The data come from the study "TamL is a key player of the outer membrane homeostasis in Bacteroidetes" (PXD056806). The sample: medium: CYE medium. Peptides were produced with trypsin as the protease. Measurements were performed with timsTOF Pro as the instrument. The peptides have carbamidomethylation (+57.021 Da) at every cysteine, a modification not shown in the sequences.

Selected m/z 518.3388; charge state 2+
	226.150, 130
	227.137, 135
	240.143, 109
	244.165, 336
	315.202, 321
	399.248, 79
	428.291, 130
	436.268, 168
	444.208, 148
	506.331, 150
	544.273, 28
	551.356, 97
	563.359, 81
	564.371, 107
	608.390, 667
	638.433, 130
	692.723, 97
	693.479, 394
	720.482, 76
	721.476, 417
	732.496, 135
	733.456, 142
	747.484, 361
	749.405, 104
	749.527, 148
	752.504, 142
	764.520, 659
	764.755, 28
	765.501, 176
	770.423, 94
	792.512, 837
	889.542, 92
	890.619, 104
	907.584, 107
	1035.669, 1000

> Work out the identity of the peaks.
227.137 → y_2-NH3
244.165 → y_2
315.202 → y_3
428.291 → y_4
608.390 → b_5
638.433 → y_6
693.479 → a_6
721.476 → b_6
764.520 → a_7
792.512 → b_7
1035.669 → precursor

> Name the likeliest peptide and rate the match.
RQLPLLAPK, secure

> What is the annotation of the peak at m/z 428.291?
What appears at m/z 428.291 is y_4, namely the last 4 residues (LAPK), charge 1+.

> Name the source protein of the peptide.
D-lactate dehydrogenase (Cytochrome) (Fjoh_4811, A5FAF2), residues 703 to 711.

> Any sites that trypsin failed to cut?
Missed after R1; count 1.